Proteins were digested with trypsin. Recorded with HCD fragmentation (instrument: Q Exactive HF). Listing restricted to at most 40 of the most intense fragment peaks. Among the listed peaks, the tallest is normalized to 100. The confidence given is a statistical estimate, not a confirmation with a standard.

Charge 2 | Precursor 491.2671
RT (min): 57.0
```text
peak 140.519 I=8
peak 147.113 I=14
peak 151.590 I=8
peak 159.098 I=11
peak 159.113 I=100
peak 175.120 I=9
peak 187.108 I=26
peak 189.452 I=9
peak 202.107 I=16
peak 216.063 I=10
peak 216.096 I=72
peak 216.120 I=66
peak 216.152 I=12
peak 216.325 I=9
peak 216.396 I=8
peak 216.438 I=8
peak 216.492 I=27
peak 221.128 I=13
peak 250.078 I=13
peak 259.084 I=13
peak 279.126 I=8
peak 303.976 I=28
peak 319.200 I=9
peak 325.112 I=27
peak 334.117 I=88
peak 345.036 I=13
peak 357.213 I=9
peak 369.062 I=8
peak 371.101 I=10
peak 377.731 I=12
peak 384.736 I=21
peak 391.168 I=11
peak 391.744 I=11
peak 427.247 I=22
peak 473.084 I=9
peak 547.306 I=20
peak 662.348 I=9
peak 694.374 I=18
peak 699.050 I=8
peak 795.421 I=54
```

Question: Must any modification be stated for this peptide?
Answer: No, none to report.

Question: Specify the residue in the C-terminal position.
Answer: Lysine (K).

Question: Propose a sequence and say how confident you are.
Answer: SVTFDLTAK
Estimated confidence: confident
Other possibilities: n/a

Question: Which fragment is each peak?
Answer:
147.113 → y1
159.113 → a2
187.108 → b2
319.200 → y3
547.306 → y5
694.374 → y6
795.421 → y7

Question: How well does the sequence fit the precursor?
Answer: The m/z calculates to 491.2662, so the error is +1.8 ppm.

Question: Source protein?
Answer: Programmed cell death 6-interacting protein (pdcd6ip, A0A8M2B6D5), residues 577 to 585.

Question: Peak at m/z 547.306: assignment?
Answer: The m/z 547.306 peak is y5, meaning the last 5 residues (DLTAK), charge 1+.